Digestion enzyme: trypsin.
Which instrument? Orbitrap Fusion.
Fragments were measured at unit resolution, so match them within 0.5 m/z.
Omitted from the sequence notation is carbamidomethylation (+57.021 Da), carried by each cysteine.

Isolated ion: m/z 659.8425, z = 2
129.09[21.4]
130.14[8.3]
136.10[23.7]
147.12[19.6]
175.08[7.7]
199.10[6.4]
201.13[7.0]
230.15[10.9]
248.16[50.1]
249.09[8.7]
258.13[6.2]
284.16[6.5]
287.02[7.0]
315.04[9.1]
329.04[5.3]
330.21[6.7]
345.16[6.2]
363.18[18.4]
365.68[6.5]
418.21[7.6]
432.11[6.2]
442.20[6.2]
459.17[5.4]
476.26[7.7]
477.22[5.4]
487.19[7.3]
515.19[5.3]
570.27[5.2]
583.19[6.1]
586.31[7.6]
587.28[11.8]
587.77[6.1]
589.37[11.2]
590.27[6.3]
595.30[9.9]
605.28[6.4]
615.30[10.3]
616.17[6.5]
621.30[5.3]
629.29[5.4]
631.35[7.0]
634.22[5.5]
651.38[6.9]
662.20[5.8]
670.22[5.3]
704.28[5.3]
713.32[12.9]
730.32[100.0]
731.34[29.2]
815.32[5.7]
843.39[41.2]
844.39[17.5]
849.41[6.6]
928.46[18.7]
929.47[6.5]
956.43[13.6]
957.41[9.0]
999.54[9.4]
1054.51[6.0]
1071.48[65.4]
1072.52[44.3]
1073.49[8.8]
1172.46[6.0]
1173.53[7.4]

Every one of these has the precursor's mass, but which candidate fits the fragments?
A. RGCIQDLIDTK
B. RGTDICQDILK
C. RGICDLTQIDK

Candidate A. In terms of matched b and y ions, the counts are 15 for A, 5 for B and 4 for C.

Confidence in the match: very strong
Annotated peaks: 129.09 [a1 or y1-H2O], 147.12 [y1], 230.15 [y2-H2O], 248.16 [y2], 345.16 [y3-H2O], 363.18 [y3], 476.26 [y4], 487.19 [b4], 587.28 [a5 or b10++], 589.37 [y5], 615.30 [b5], 704.28 [y6], 713.32 [b6-NH3], 730.32 [b6], 731.34 [b6 isotope], 843.39 [b7], 844.39 [b7 isotope], 928.46 [y8-NH3 or a8], 956.43 [b8], 957.41 [b8 isotope], 1054.51 [b9-NH3], 1071.48 [b9], 1072.52 [b9 isotope], 1172.46 [b10]